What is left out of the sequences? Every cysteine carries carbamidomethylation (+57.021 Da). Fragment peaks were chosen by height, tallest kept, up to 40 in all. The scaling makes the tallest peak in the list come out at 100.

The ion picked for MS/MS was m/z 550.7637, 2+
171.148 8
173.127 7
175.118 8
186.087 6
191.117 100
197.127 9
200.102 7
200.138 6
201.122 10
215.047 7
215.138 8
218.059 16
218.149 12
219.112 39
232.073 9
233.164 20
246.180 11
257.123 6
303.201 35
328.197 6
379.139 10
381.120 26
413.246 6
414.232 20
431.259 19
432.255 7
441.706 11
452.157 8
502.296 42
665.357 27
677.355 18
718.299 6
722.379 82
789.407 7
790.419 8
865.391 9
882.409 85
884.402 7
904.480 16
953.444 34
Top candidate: FACGYAQGVK
Certainty: secure, 99%
Next best: none close
Mods: only the fixed ones
Error: +0.7 ppm
Stretches of unproven order: V9-K10
Peaks accounted for:
- y2 +VK, 246.180
- y3 +G, 303.201
- y4 +Q, 431.259
- y5 +A, 502.296
- y6 +Y, 665.357
- y7 +G, 722.379
- y8 +C, 882.409
- y8++, 441.706
- y9 +A, 953.444
- b2 +FA, 219.112
- b3 +C, 379.139
- y4-H2O, 413.246
- y4-NH3, 414.232
- a2, 191.117
- int. QG, 186.087
- int. AQ, 200.102
- int. CG, 218.059
- int. AC, 232.073
- int. AQG, 257.123
- int. CGY, 381.120
- int. ACGY, 452.157

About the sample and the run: The peptides result from digestion with trypsin. Analysis was carried out on Q Exactive.